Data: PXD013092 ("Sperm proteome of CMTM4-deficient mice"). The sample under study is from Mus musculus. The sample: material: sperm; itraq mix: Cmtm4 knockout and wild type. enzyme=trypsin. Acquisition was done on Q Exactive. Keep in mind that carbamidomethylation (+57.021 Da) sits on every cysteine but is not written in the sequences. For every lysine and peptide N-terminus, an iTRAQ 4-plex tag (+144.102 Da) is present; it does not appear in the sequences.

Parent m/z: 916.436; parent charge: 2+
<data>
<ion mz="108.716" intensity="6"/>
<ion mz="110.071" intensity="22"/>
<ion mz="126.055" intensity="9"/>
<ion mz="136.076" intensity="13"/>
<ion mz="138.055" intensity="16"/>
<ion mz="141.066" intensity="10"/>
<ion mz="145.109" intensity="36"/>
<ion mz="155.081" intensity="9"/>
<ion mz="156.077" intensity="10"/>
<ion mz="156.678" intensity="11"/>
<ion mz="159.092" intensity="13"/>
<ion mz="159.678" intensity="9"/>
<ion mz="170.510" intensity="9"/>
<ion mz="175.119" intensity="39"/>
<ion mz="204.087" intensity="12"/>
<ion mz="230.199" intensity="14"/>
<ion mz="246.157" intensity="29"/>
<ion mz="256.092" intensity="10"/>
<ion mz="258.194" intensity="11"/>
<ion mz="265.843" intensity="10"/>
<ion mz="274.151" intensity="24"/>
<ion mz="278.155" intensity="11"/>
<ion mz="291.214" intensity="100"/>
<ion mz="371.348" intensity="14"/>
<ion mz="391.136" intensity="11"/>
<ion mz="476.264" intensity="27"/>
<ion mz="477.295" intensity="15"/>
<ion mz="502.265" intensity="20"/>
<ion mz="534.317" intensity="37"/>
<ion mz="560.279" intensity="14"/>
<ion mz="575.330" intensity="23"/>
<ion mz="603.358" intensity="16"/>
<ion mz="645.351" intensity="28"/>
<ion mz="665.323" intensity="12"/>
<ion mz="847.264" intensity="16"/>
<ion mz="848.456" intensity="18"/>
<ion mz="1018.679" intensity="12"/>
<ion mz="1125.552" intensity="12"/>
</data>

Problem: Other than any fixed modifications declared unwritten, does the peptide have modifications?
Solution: Yes, report oxidation on M5.

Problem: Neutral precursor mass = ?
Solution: 1830.857 Da [(m/z − 1.00728) × 2].

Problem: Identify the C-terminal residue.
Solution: K, lysine.

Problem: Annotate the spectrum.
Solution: 291.214 y1, 477.295 y2, 534.317 y3, 848.456 y5, 1125.552 y7, 665.323 y9^2, 274.151 b1, 560.279 b4, 645.351 y4-NH3, 246.157 a1, 136.076 imm Y, 159.092 imm W, 145.109 intact tag

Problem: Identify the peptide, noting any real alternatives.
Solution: ETQGM[Oxidation]NYWQGWK
Estimated confidence: 99%
Also possible: none

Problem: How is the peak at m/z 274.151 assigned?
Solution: m/z 274.151 = b1; the first residue (E), charge 1+.

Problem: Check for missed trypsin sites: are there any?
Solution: Missed sites: 0.

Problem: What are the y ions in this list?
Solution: y1, y2, y3, y5, y7 and y9.

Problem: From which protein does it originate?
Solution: Lysozyme-like protein 1 (Lyzl1, Q9CPX3), residues 119 to 130.